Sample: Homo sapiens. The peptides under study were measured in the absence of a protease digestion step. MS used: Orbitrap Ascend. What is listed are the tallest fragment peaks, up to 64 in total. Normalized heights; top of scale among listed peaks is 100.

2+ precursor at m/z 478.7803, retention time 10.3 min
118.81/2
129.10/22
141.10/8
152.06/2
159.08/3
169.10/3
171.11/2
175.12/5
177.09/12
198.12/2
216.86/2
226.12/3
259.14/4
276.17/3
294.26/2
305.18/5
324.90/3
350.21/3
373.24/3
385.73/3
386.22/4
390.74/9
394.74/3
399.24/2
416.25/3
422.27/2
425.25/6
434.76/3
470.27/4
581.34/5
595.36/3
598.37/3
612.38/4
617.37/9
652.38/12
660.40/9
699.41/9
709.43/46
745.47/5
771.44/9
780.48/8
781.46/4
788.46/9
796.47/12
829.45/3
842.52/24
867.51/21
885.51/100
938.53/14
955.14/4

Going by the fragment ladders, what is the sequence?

The neutral mass calculated from the precursor m/z 478.7803 and charge 2+ is 955.546 Da.

The y-ion series, read from the C-terminus, with a start of 19.018 (water plus a proton):
y2 177.09: +158.07 = possibly A + S, or G + T (order not shown)
y3 305.18: +128.09 = K
y? 660.40: +355.22 = residues not identified by this step
y? 788.46: +128.06 = Q
y? 885.51: +97.05 = P
From the end of the y ladder to the whole peptide (MH+): 71.04 = A

The b ladder begins at 1.007 (a proton) and is read from the N-terminus:
b2 169.10: +168.09 = possibly A + P (order not shown)
b4 425.25: +256.15 = possibly K + Q (order not shown)
b6 652.38: +227.13 = possibly A + R, or L/I + N, or Q + V (order not shown)
b7 780.48: +128.10 = K
b8 867.51: +87.03 = S
Step from the last b ion to MH+ less water: 71.03 = A

Between the cleavages of b 425.25 and y 660.40, by the precursor mass: 128.09 = K

Sequence with mass gaps: APQK(227.13 Da)KSA.

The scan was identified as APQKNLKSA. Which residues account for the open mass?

227.13: NL, 227.127 by calculation
The whole peptide comes to 955.545 Da, against 955.546 measured.

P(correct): 0.99
Fragment matches: a2 = 141.10, y2-H2O = 159.08, b2 = 169.10, y2 = 177.09, internal PQ-CO = 198.12, internal PQ = 226.12, y3 = 305.18, y7-H2O(2+) = 385.73, y7-NH3(2+) = 386.22, b7(2+) = 390.74, y7(2+) = 394.74, b4 = 425.25, p-NH3(2+) = 470.27, internal PQKNL = 581.34, b6 = 652.38, y6 = 660.40, internal PQKNLK = 709.43, y7-NH3 = 771.44, b7 = 780.48, y7 = 788.46, b8 = 867.51, y8 = 885.51